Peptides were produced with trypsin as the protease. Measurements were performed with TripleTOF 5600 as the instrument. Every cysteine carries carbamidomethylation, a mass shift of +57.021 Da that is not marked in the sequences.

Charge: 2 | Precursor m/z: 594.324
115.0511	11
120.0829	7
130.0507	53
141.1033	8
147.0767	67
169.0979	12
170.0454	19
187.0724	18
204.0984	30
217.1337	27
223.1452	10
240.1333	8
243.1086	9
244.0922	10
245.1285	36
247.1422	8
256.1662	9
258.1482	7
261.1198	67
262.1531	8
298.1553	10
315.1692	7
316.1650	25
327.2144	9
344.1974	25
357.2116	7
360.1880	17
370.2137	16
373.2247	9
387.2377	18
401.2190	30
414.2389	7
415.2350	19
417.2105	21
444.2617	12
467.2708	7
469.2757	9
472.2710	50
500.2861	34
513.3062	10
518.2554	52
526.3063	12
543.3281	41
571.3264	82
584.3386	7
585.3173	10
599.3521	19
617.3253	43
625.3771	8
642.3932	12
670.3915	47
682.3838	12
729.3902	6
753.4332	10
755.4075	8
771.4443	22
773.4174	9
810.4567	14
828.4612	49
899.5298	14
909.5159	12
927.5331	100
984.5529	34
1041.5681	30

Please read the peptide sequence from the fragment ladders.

Charge 2+ and m/z 594.324 put the neutral mass of the precursor at 1186.633 Da.

Reading the y ions from the C-terminus, with water plus a proton (19.018) as the start:
y1 147.0767: +128.0589 = Q
y2 204.0984: +57.0217 = G
y3 261.1198: +57.0214 = G
y4 360.1880: +99.0682 = V
y5 417.2105: +57.0225 = G
y6 518.2554: +101.0449 = T
y7 617.3253: +99.0699 = V
y ion 773.4174: +156.0921 = possibly R, or G + V
The last y ion falls 414.22 short of MH+, which corresponds to a stretch of undetermined residues

From a start of one proton (1.007), the b ions read from the N-terminal end:
b2 169.0979: +168.0906 = possibly A + P
b3 316.1650: +147.0671 = F
b4 415.2350: +99.0700 = V
b ion 571.3264: +156.0914 = possibly R, or G + V
b ion 670.3915: +99.0651 = V
b ion 771.4443: +101.0528 = T
b ion 828.4612: +57.0169 = G
b ion 927.5331: +99.0719 = V
b ion 984.5529: +57.0198 = G
b ion 1041.5681: +57.0152 = G
End of the b ladder to MH+ - H2O: 128.06 = Q

What the steps support is (168.0906 Da)FV(156.0914 Da)VTGVGGQ; they leave the rest open.

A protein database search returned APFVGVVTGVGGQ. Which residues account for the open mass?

168.0906 = AP (calculated 168.090)
156.0914 = GV (calculated 156.090)
The whole peptide comes to 1186.635 Da, against 1186.633 measured.

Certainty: near certain
Labelled peaks: 147.0767 = y1; 204.0984 = y2; 261.1198 = y3; 360.1880 = y4; 417.2105 = y5; 518.2554 = y6; 617.3253 = y7; 773.4174 = y9; 169.0979 = b2; 316.1650 = b3; 415.2350 = b4; 571.3264 = b6; 670.3915 = b7; 771.4443 = b8; 828.4612 = b9; 927.5331 = b10; 984.5529 = b11; 1041.5681 = b12; 130.0507 = y1-NH3; 187.0724 = y2-NH3; 243.1086 = y3-H2O; 244.0922 = y3-NH3; 755.4075 = y9-H2O; 298.1553 = b3-H2O; 753.4332 = b8-H2O; 810.4567 = b9-H2O; 909.5159 = b10-H2O; 141.1033 = a2; 387.2377 = a4; 543.3281 = a6; 585.3173 = precursor-H2O++; 115.0511 = GG internal; 217.1337 = PF-CO internal; 245.1285 = PF internal; 247.1422 = FV internal; 256.1662 = VGV internal; 315.1692 = TGVG internal; 344.1974 = PFV internal; 357.2116 = GVVT internal; 401.2190 = PFVG internal; 500.2861 = PFVGV internal; 599.3521 = PFVGVV internal; 120.0829 = imm. F